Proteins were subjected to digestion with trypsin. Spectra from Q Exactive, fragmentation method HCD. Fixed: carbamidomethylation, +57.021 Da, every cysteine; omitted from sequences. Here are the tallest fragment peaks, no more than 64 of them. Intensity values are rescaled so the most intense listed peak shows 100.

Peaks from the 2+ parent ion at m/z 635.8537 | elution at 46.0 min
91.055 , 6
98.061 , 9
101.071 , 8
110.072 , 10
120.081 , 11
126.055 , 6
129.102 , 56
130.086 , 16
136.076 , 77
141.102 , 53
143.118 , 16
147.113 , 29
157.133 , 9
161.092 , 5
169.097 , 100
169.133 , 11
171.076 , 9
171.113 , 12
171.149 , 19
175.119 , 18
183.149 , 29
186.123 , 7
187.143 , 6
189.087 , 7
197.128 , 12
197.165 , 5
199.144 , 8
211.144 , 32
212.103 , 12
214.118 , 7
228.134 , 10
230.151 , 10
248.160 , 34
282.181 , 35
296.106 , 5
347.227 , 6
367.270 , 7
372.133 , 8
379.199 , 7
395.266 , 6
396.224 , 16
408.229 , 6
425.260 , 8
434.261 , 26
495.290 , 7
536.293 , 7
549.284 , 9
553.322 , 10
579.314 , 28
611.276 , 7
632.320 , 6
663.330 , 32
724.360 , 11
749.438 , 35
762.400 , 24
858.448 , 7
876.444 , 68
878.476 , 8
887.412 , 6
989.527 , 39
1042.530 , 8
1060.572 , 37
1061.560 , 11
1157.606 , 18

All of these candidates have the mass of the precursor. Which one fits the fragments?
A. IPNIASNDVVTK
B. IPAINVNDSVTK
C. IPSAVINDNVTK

Option B: IPAINVNDSVTK. b and y ions matched to peaks: 8 for A, 15 for B and 7 for C.

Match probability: 0.99
Labelled peaks: 129.102 [y1-H2O], 130.086 [y1-NH3], 141.102 [int. PA-CO], 147.113 [y1], 169.097 [int. PA], 183.149 [a2], 186.123 [int. NV-CO], 211.144 [b2], 214.118 [int. NV], 228.134 [int. IN], 230.151 [y2-H2O], 248.160 [y2], 282.181 [b3], 347.227 [y3], 367.270 [a4], 395.266 [b4], 396.224 [int. PAIN], 434.261 [y4], 495.290 [int. PAINV], 549.284 [y5], 579.314 [y11(2+)], 663.330 [y6], 762.400 [y7], 876.444 [y8], 989.527 [y9], 1060.572 [y10], 1157.606 [y11]